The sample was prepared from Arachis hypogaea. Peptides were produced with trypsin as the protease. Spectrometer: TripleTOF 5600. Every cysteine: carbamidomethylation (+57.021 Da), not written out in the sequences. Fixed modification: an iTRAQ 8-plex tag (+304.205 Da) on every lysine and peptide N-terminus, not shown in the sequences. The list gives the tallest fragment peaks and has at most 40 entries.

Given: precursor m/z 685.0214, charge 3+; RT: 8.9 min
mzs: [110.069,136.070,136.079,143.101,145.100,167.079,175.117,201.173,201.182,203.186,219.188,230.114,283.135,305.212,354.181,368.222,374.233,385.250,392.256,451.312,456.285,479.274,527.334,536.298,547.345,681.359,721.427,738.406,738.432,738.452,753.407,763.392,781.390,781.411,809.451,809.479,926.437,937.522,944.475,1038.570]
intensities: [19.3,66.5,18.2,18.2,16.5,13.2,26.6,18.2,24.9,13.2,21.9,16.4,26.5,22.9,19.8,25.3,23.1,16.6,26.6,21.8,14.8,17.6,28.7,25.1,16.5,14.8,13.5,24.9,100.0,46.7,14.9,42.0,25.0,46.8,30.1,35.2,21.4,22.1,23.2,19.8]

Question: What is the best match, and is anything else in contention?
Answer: SSGSGTYATQAPNAAPLR
Confidence in the match: near certain
Alternatives: none close

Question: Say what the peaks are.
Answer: 136.079 = Y immonium | 175.117 = y1 | 230.114 = internal TQ | 305.212 = tag ion | 368.222 = y3-NH3 | 385.250 = y3 | 456.285 = y4 | 479.274 = b2 | 527.334 = y5 | 536.298 = b3 | 738.432 = y7 | 753.407 = a6 | 763.392 = b6-H2O | 781.390 = b6 | 809.451 = y8 | 926.437 = b7-H2O | 937.522 = y9 | 944.475 = b7 | 1038.570 = y10